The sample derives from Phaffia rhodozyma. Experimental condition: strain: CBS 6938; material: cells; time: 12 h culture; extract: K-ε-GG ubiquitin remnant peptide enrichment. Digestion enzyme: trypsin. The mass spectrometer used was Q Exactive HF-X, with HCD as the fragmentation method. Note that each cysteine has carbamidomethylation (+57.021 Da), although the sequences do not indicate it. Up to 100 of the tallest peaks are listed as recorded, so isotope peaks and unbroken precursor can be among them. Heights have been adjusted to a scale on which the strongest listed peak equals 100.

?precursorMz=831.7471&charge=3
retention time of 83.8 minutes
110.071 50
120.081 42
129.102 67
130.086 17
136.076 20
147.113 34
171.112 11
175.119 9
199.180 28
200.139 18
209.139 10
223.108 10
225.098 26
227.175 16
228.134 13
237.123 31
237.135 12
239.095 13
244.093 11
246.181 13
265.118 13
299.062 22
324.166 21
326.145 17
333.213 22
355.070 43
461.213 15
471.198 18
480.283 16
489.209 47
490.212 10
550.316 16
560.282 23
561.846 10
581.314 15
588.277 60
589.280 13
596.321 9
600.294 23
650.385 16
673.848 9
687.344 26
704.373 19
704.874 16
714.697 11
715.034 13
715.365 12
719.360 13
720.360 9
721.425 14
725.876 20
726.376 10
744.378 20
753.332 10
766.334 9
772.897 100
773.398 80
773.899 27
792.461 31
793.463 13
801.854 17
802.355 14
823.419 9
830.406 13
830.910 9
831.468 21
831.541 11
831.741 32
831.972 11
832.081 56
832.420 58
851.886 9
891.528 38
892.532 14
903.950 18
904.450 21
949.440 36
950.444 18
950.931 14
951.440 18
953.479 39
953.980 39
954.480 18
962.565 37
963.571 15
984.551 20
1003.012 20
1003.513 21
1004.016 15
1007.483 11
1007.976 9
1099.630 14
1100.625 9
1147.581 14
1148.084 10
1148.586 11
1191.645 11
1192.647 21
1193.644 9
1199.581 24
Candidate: TYSHVVFDPTSCHAVAAGLFSVK
Assignment confidence: confident
PTMs: only the fixed ones; Elemental formula: C113H169N29O33S; Precursor error: +1.5 ppm; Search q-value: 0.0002; Organism: Phaffia rhodozyma; Neutral mass: 2492.219 Da; Order taken from the database: T1-Y2, F7-D8, P9-T10, S11-C12
Labelled peaks: 147.113 y1 +K, 246.181 y2 +V, 333.213 y3 +S, 480.283 y4 +F, 650.385 y6 +GL, 721.425 y7 +A, 792.461 y8 +A, 891.528 y9 +V, 962.565 y10 +A, 1099.630 y11 +H, 550.316 y11²⁺, 673.848 y13²⁺ +SC, 772.897 y15²⁺ +PT, 903.950 y17²⁺ +FD, 953.479 y18²⁺ +V, 1003.012 y19²⁺ +V, 714.697 y20³⁺ +H, 265.118 b2 +TY, 489.209 b4 +SH, 588.277 b5 +V, 687.344 b6 +V, 949.440 b8 +FD, 766.334 b13²⁺, 801.854 b14²⁺ +A, 950.931 b18²⁺, 1007.483 b19²⁺ +L, 129.102 y1-H2O, 130.086 y1-NH3, 471.198 b4-H2O, 237.123 a2, 461.213 a4, 560.282 a5, 831.741 precursor³⁺, 171.112 internal AV, 209.139 internal HV-CO, 225.098 internal SH, 237.135 internal HV, 324.166 internal SHV, 110.071 H immonium, 120.081 F immonium, 136.076 Y immonium, 490.212 b4 M+1, 589.280 b5 M+1, 715.034 y20³⁺ M+1, 715.365 y20³⁺ M+2, 773.398 y15²⁺ M+1, 773.899 y15²⁺ M+2, 793.463 y8 M+1, 802.355 b14²⁺ M+1, 832.081 precursor³⁺ M+1, 832.420 precursor³⁺ M+2, 892.532 y9 M+1, 904.450 y17²⁺ M+1, 950.444 b8 M+1, 951.440 b18²⁺ M+1, 953.980 y18²⁺ M+1, 954.480 y18²⁺ M+2, 963.571 y10 M+1, 1003.513 y19²⁺ M+1, 1004.016 y19²⁺ M+2, 1007.976 b19²⁺ M+1, 1100.625 y11 M+1